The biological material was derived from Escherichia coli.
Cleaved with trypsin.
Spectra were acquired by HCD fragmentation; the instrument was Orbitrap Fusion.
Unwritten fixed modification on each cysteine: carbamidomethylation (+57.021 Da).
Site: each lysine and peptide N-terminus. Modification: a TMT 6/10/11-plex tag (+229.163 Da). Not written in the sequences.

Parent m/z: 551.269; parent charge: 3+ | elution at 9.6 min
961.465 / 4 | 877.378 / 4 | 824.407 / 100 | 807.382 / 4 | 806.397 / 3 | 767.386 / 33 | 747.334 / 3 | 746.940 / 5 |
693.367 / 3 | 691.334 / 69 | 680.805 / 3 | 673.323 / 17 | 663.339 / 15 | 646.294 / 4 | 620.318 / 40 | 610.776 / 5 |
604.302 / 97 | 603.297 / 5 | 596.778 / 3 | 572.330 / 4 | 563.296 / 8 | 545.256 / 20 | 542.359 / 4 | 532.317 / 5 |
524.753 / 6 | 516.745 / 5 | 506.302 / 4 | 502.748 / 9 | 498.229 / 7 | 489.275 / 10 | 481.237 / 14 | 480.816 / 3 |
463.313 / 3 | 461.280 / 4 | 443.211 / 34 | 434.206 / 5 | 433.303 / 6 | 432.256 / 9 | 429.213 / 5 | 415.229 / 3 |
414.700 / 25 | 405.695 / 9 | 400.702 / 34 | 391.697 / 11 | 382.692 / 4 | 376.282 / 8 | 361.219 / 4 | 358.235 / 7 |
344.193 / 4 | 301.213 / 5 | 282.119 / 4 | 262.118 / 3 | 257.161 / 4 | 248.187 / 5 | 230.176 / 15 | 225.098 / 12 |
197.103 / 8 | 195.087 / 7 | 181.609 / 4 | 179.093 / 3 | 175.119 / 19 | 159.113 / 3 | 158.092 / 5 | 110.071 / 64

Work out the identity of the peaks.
{"imm(H)": 110.071, "y1-NH3": 158.092, "y1": 175.119, "int(HG)": 195.087, "int(SH-CO)": 197.103, "int(SH)": 225.098, "y2-NH3": 257.161, "int(GFG)": 262.118, "int(SHG)": 282.119, "b1": 301.213, "y3-NH3": 344.193, "b2": 358.235, "y3": 361.219, "b6-H2O++": 405.695, "b6++": 414.700, "y4-NH3": 415.229, "y4": 432.256, "b7-H2O++": 434.206, "b7++": 443.211, "a3": 461.280, "y9++": 481.237, "b3": 489.275, "b8++": 516.745, "y10++": 524.753, "b9++": 545.256, "y5": 563.296, "y6-NH3": 603.297, "b4": 604.302, "b10++": 610.776, "y6": 620.318, "b11++": 646.294, "a5": 663.339, "b5-H2O": 673.323, "b12-H2O++": 680.805, "b5": 691.334, "y7": 767.386, "y8-H2O": 806.397, "y8-NH3": 807.382, "y8": 824.407, "y9": 961.465}

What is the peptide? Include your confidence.
AGMDSHGFGMASVR
Probability correct: 99%

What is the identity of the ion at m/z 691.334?
The peak at m/z 691.334 is assigned to b5, which represents the first 5 residues (AGMDS), charge 1+.

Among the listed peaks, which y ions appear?
y1, y3, y4, y5, y6, y7, y8, y9 and y10.

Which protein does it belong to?
2-amino-3-ketobutyrate coenzyme A ligase (kbl, P0AB78), residues 67 to 80.

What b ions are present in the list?
b1, b2, b3, b4, b5, b6, b7, b8, b9, b10 and b11.